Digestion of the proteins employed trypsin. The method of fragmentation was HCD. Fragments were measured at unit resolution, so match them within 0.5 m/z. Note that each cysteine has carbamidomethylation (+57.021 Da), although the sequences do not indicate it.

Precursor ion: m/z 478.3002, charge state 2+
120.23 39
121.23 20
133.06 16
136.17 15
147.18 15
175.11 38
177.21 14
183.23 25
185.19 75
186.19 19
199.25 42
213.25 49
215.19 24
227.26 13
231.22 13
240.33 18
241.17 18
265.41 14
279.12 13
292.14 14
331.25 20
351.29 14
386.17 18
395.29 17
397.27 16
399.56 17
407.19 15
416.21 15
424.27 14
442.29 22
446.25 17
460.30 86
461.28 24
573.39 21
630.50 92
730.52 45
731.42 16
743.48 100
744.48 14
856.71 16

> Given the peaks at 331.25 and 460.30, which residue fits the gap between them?
With a residue mass of 129.04, glutamate (E) matches the gap of 129.05.

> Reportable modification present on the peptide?
No reportable modification.

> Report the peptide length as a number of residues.
The peptide is 9 residues long.

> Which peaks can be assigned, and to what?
[(175.11, "y1"), (331.25, "y3"), (460.30, "y4"), (573.39, "y5"), (630.50, "y6"), (743.48, "y7"), (856.71, "y8"), (213.25, "b2"), (442.29, "y4-H2O"), (185.19, "a2"), (461.28, "y4 isotope"), (744.48, "y7 isotope")]

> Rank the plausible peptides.
VLLGLEGVR
Est. probability: 0.99

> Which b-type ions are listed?
b2.

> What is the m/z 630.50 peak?
What appears at m/z 630.50 is y6, namely the last 6 residues (GLEGVR), charge 1+.

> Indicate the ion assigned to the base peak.
m/z 743.48 represents y7, namely the last 7 residues (LGLEGVR), charge 1+.